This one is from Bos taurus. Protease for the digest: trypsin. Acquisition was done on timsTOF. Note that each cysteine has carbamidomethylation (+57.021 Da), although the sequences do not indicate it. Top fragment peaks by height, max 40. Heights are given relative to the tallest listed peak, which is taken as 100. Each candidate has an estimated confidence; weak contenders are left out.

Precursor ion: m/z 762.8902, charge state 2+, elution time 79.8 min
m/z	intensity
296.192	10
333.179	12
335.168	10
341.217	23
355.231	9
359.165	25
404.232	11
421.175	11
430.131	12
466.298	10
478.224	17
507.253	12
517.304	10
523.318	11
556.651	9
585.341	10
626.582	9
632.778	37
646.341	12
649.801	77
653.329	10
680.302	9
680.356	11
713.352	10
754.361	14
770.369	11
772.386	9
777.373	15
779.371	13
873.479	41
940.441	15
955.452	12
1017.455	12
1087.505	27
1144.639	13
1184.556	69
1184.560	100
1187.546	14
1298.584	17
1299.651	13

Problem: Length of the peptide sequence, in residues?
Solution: It has 13 residues.

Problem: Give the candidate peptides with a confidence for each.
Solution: ILNPFYMEIAADK - 99%

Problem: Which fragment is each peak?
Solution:
1184.560 y10
649.801 y11++
1087.505 y9
341.217 b3
1298.584 y11
777.373 y7
940.441 y8
646.341 y6
333.179 y3
517.304 y5
585.341 b5

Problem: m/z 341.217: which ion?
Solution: That's b3 at m/z 341.217, in other words the first 3 residues (ILN), charge 1+.

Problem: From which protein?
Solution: CMP-N-acetylneuraminate-beta-galactosamide-alpha-2,3-sialyltransferase 4 (ST3GAL4, A0AAA9TT54), residues 323 to 335.